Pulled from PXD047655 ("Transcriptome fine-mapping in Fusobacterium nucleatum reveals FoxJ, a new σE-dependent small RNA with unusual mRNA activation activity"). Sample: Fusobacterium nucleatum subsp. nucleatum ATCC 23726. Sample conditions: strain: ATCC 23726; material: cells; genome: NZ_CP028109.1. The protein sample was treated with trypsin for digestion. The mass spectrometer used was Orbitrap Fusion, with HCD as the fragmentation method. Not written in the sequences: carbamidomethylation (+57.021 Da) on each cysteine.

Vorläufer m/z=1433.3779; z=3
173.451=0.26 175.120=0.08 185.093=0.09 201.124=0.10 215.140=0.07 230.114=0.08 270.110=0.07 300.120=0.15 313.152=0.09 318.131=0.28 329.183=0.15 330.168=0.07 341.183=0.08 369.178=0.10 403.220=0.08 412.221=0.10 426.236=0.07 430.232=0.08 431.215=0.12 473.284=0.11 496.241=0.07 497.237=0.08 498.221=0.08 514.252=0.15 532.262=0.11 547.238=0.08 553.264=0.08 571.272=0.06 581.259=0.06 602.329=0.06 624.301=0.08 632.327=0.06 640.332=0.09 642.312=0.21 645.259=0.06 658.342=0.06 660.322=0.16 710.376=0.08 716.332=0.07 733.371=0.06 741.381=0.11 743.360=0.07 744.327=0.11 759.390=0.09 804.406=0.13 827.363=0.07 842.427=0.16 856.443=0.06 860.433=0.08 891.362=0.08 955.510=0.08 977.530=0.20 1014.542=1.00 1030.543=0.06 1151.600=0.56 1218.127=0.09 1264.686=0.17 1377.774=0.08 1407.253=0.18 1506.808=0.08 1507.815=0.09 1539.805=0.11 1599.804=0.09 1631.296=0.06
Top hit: TTDITGAVTLPDGVEM[Oxidation]VM[Oxidation]PGDNITMTVELIHPIAMEQGLR
Confidence: 80%
Other possibilities: TTDITGAVTLPDGVEMVM[Oxidation]PGDNITM[Oxidation]TVELIHPIAMEQGLR [5%]
The fragments leave the site open.
Taxon: Fusobacterium nucleatum
Peak identities (first sequence):
1014.542  y9+
1151.600  y10+
318.131  b3+
642.312  b7-H2O+
1264.686  y11+
842.427  b9-H2O+
660.322  b7+
514.252  b5-H2O+
300.120  b3-H2O+
329.183  int NIT
804.406  y7+
431.215  b4+
473.284  y4+
741.381  b8-H2O+
532.262  b5+
369.178  int PDGV
201.124  int VT
1218.127  y22++
1507.815  y13+ isotope
759.390  b8+
185.093  b2-H2O+
230.114  int TGA
498.221  int PDGVE
175.120  y1+
1377.774  y12+
955.510  b10-H2O+
403.220  a4+
1506.808  y13+
860.433  b9+
497.237  int PGDNI
330.168  int TDI
215.140  int IT
270.110  int PDG
632.327  a7+
602.329  y5+
733.371  y6+
571.272  b6-H2O+
645.259  int PDGVEM[Oxidation]